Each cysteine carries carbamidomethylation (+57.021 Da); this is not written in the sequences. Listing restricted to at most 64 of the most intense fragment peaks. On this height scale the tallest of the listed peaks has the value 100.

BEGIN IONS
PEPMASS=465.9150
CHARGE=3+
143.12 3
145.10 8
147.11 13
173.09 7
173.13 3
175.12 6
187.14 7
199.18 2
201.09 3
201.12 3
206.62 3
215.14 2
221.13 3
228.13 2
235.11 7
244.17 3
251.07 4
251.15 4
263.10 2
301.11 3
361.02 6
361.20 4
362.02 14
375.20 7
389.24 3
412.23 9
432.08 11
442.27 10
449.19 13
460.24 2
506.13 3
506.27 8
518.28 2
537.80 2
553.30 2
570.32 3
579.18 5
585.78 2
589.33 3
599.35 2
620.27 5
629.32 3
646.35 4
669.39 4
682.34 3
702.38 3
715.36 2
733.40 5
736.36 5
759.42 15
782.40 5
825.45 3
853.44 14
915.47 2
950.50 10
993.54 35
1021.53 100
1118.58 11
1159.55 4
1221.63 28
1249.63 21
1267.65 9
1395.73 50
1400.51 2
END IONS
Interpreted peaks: y1 +K = 147.11 | y3 +PM = 375.20 | b6 = 782.40 | b7 +A = 853.44 | b8 +P = 950.50 | b9 +A = 1021.53 | b10 +P = 1118.58 | b11 +M = 1249.63 | y11-H2O = 1221.63 | a7 = 825.45 | a9 = 993.54 | precursor-NH3(3+) = 460.24 | precursor = 1395.73
Possible peptides:
1. RGRPWEAPAPMK (prob. 90%)
Mods: none
Formula: C62H98N20O15S
Monoisotopic mass: 1394.7241 Da
Mass error: -0.7 ppm
Share of listed intensity explained: 54%
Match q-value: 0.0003
Species: Homo sapiens

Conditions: The sample originates from Homo sapiens. Protease for the digest: trypsin. The instrument was Q Exactive.